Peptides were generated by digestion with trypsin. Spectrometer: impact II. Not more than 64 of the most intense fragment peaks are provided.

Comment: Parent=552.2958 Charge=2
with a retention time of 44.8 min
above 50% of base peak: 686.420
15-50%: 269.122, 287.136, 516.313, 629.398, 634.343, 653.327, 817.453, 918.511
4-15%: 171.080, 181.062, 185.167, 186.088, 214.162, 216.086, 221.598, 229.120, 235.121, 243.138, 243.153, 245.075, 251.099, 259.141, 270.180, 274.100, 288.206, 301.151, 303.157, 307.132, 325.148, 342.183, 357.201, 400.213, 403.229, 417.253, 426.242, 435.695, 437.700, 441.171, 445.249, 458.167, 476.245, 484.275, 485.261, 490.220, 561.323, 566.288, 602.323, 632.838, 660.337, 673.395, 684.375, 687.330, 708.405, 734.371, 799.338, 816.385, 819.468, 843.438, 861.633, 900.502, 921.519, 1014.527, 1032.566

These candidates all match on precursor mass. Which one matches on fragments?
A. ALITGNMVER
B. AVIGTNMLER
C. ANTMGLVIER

ANTMGLVIER, labeled C.

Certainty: 99%
Peak labels:
| m/z | ion |
|---|---|
| 186.088 | b2 |
| 259.141 | a3 |
| 269.122 | b3-H2O |
| 270.180 | internal GLV |
| 287.136 | b3 |
| 458.167 | b5-NH3 |
| 516.313 | y4 |
| 629.398 | y5 |
| 686.420 | y6 |
| 817.453 | y7 |
| 900.502 | y8-H2O |
| 918.511 | y8 |
| 1032.566 | y9 |